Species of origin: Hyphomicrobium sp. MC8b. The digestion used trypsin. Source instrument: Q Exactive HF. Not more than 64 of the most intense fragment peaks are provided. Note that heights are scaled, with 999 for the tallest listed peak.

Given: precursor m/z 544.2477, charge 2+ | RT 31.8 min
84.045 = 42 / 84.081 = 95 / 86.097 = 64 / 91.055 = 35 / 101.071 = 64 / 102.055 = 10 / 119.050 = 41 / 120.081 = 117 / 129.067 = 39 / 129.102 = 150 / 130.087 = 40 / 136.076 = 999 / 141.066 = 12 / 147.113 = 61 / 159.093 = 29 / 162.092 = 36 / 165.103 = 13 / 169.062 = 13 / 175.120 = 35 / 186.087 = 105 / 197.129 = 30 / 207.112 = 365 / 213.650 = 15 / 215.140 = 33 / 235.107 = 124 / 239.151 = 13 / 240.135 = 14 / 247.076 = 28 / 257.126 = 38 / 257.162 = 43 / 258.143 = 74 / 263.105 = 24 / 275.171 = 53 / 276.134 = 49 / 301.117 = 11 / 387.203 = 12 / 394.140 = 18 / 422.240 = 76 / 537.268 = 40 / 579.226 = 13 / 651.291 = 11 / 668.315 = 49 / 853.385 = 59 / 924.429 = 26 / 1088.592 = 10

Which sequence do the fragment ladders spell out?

The 2+ precursor ion, m/z 544.2477, has neutral mass 1086.481 Da.

y ions read from the C-terminal end; the starting point is water plus a proton (19.018):
y1 147.113: +128.095 = K
y2 275.171: +128.058 = Q
y3 422.240: +147.069 = F
y4 537.268: +115.028 = D
y5 668.315: +131.047 = M
y7 853.385: +185.070 = maybe A + N, or G + Q; order not shown
y8 924.429: +71.044 = A
From the last y ion up to MH+: 163.06 = Y

Sequence with mass gaps: YA[185.070 Da]MDFQK.

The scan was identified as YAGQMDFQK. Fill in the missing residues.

The gap of 185.070 is GQ, calculated 185.080.
Its calculated mass is 1086.480 Da, and the precursor gives 1086.481.

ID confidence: 99%
Explained peaks:
| m/z | ion |
|---|---|
| 84.045 | immonium Q-NH3 |
| 84.081 | immonium K-NH3 |
| 101.071 | immonium Q |
| 120.081 | immonium F |
| 129.067 | int AG |
| 129.102 | y1-H2O |
| 130.087 | y1-NH3 |
| 136.076 | immonium Y |
| 147.113 | y1 |
| 186.087 | int GQ |
| 207.112 | a2 |
| 235.107 | b2 |
| 247.076 | int MD |
| 257.126 | int AGQ |
| 257.162 | y2-H2O |
| 258.143 | y2-NH3 |
| 263.105 | int DF |
| 275.171 | y2 |
| 276.134 | int FQ |
| 394.140 | int MDF |
| 422.240 | y3 |
| 537.268 | y4 |
| 668.315 | y5 |
| 853.385 | y7 |
| 924.429 | y8 |